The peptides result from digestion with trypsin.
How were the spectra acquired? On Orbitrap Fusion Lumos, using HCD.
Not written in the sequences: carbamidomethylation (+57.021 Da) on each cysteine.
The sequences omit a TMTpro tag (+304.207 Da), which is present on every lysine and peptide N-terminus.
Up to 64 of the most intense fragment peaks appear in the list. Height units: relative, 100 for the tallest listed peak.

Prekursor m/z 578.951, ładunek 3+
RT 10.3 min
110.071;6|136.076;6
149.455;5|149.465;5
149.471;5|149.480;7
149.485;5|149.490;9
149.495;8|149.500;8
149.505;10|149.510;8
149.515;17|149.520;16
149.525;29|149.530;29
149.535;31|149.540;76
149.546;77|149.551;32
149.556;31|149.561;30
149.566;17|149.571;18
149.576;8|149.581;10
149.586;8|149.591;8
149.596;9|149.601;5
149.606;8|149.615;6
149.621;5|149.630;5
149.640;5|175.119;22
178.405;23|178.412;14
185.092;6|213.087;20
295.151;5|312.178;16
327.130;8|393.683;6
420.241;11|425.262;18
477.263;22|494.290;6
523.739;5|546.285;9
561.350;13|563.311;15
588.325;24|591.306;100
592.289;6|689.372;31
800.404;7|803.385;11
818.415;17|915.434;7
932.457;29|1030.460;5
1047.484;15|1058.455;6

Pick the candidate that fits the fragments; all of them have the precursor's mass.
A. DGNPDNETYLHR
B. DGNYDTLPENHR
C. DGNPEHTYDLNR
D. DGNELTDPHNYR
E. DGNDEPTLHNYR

Select A (DGNPDNETYLHR). The b and y ions that match come to 12 for A, 5 for B, 5 for C, 5 for D and 5 for E.

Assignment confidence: secure
Peak identities: 175.119 y1 | 312.178 y2 | 425.262 y3 | 588.325 y4 | 689.372 y5 | 818.415 y6 | 932.457 y7 | 1047.484 y8 | 420.241 b1 | 477.263 b2 | 591.306 b3 | 803.385 b5 | 295.151 y2-NH3 | 800.404 y6-H2O | 915.434 y7-NH3 | 1030.460 y8-NH3 | 563.311 a3 | 327.130 int(NPD) | 110.071 immonium H | 136.076 immonium Y